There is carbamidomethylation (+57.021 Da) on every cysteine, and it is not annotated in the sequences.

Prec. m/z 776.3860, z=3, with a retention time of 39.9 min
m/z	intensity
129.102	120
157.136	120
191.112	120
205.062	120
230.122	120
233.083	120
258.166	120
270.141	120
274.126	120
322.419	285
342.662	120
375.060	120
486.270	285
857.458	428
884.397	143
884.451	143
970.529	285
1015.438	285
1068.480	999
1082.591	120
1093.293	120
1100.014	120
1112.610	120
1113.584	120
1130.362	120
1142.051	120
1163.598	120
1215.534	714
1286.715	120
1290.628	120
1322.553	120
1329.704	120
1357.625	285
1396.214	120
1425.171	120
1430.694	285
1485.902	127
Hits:
1) SWKEIAAAIAAFSTDESDLSSK | 60%
Ion assignments:
- 129.10: y1-H2O
- 857.46: b8
- 970.53: b9
- 1068.48: y10
- 1112.61: b11
- 1215.53: y11
- 1329.70: b13-NH3
- 1357.63: y13

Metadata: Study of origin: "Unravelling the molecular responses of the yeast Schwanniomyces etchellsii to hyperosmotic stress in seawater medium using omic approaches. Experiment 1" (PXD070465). Cells lysed, protein cleaned on 1D SDS-PAGE gel, trypsin digestion; nanoLC C18, 45 min gradient, TripleTOF 6600plus in SWATH mode, spectral library from gel slices. Sample details: organism: Schwanniomyces etchellsii; strain: CECT 11406; material: yeast cells. The proteins underwent trypsin digestion. Instrument used: TripleTOF 6600+.